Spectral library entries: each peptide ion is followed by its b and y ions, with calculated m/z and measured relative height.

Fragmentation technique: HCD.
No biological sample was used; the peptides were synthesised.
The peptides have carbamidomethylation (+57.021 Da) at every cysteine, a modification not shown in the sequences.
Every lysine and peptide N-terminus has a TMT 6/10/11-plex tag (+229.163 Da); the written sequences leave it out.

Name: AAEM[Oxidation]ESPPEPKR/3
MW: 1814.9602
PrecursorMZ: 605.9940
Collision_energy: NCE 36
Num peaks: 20
175.119 17 y1
301.207 16 b1
315.218 52 y3^2+
372.244 13 b2
428.266 7 y5^2+
476.793 61 y6^2+
501.287 29 b3
520.309 100 y7^2+
629.430 11 y3
648.322 8 b4
658.348 4 y9^2+
722.869 2 y10^2+
777.365 15 b5
821.432 5 b11^2+
855.525 16 y5
864.397 15 b6
952.578 20 y6
1039.610 5 y7
1168.652 2 y8
1187.545 3 b9

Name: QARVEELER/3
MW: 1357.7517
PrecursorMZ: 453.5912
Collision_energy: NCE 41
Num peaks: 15
175.119 100 y1
293.187 24 b3^2+
304.162 14 y2
358.229 49 b1
407.243 33 b5^2+
417.246 32 y3
429.266 40 b2
471.764 55 b6^2+
501.272 5 y8^2+
546.288 37 y4
592.827 12 b8^2+
675.331 46 y5
774.399 30 y6
942.521 12 b6
1001.537 6 y8

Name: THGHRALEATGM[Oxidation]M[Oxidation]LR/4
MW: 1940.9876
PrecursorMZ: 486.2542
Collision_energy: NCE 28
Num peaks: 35
175.119 9 y1
218.123 2 y3^2+
234.642 4 b2^2+
263.153 2 b3^2+
288.203 10 y2
291.641 9 y4^2+
297.170 2 b6^3+
320.151 16 y5^2+
331.218 1 b1
331.682 1 b4^2+
334.865 7 b7^3+
370.675 20 y6^2+
377.879 38 b8^3+
401.558 62 b9^3+
406.194 4 y7^2+
409.733 2 b5^2+
435.238 44 y3
445.251 5 b6^2+
454.248 20 b11^3+
468.277 5 b2
492.247 2 y13^3+
501.793 10 b7^2+
503.259 5 b12^3+
525.298 1 b3
566.315 75 b8^2+
582.274 17 y4
601.833 100 b9^2+
639.295 44 y5
652.357 15 b10^2+
680.868 21 b11^2+
709.356 1 y12^2+
737.866 1 y13^2+
740.343 10 y6
754.385 3 b12^2+
811.380 2 y7

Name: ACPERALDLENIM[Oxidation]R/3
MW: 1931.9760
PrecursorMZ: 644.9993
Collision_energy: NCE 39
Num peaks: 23
175.119 41 y1
301.207 15 b1
422.221 20 b5^2+
435.238 4 y3
457.739 5 b6^2+
461.238 47 b2
514.281 7 b7^2+
549.281 3 y4
558.291 2 b3
571.795 100 b8^2+
628.337 18 b9^2+
678.324 1 y5
687.333 13 b4
688.354 5 y11^2+
692.858 39 b10^2+
736.880 3 y12^2+
749.880 50 b11^2+
791.408 4 y6
806.422 6 b12^2+
843.434 7 b5
906.435 2 y7
1027.556 4 b7
1142.583 2 b8

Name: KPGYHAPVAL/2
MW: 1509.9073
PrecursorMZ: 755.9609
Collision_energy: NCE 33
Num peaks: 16
203.139 2 y2
302.207 1 y3
399.260 23 y4
470.297 6 y5
521.316 56 b5^2+
556.834 100 b6^2+
587.428 25 b1
605.361 19 b7^2+
607.356 3 y6
654.895 41 b8^2+
690.414 31 b9^2+
741.502 1 b3
904.566 5 b4
924.494 6 y9
1041.625 14 b5
1112.662 18 b6

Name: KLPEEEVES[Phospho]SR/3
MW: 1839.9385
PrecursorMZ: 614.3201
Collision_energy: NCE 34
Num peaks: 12
175.119 69 y1
262.151 48 y2
294.218 46 b1^2+
350.760 74 b2^2+
399.286 5 b3^2+
463.807 42 b4^2+
528.329 37 b5^2+
587.428 11 b1
592.850 100 b6^2+
642.384 40 b7^2+
700.512 7 b2
706.906 17 b8^2+

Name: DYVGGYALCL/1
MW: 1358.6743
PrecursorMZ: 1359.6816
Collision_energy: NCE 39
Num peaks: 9
292.133 7 y2
345.197 100 b1
508.260 65 b2
607.329 24 b3
664.350 21 b4
721.372 41 b5
884.435 22 b6
955.472 9 b7
1068.556 1 b8

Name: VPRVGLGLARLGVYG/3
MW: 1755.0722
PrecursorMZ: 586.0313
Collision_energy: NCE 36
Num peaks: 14
239.103 100 y2
291.700 56 b3^2+
329.239 88 b1
369.745 12 b5^2+
511.340 34 b8^2+
546.858 17 b9^2+
664.378 10 y6
714.428 71 y14^2+
735.415 34 y7
848.499 22 y8
905.520 80 y9
1018.604 20 y10
1075.626 39 y11
1174.694 24 y12

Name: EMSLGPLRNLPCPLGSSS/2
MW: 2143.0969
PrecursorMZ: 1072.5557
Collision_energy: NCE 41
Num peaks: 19
193.082 10 y2
359.213 100 b1
490.253 47 b2
547.272 35 y6
577.285 69 b3
614.339 21 b9^2+
670.882 16 b10^2+
690.369 35 b4
747.391 63 b5
799.423 22 b12^2+
804.356 10 y8
844.444 4 b6
847.950 7 b13^2+
904.492 4 b14^2+
933.002 6 b15^2+
957.528 12 b7
1227.672 5 b9
1397.721 5 y13
1454.742 7 y14

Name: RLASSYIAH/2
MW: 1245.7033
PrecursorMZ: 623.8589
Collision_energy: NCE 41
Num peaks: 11
156.077 100 y1
227.114 23 y2
372.732 6 b5^2+
386.271 8 b1
454.264 11 b6^2+
510.806 4 b7^2+
657.424 3 b4
744.457 14 b5
907.520 30 b6
1020.604 13 b7
1091.641 4 b8

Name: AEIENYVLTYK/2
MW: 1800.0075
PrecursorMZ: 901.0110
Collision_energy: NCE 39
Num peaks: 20
301.207 37 b1
376.276 58 y1
430.250 100 b2
539.339 46 y2
543.334 35 b3
640.387 55 y3
672.377 47 b4
753.471 48 y4
786.419 60 b5
852.539 22 y5
949.483 58 b6
1015.603 10 y6
1048.551 41 b7
1129.646 10 y7
1161.635 21 b8
1258.688 11 y8
1262.683 8 b9
1371.772 7 y9
1425.746 1 b10
1500.815 3 y10

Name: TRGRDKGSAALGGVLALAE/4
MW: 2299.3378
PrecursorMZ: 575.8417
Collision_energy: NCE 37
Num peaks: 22
148.060 25 y1
219.098 23 y2
332.182 1 y3
408.238 1 b5^2+
543.658 2 b12^3+
562.665 43 b13^3+
586.342 39 y16^3+
595.688 100 b14^3+
633.383 89 b15^3+
657.062 59 b16^3+
657.383 59 y18^3+
694.756 3 b17^3+
729.931 1 b10^2+
786.473 1 b11^2+
814.983 2 b12^2+
815.469 3 b5
843.494 29 b13^2+
893.028 43 b14^2+
949.570 14 b15^2+
984.572 1 y11
985.089 16 b16^2+
985.571 15 y18^2+

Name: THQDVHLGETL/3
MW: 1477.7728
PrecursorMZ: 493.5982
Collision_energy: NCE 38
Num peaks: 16
132.102 36 y1
233.150 23 y2
234.642 5 b2^2+
298.671 7 b3^2+
331.218 13 b1
356.185 57 b4^2+
405.719 26 b5^2+
468.277 24 b2
474.248 100 b6^2+
530.790 13 b7^2+
559.301 25 b8^2+
596.335 5 b3
623.823 15 b9^2+
711.362 50 b4
810.431 51 b5
947.490 3 b6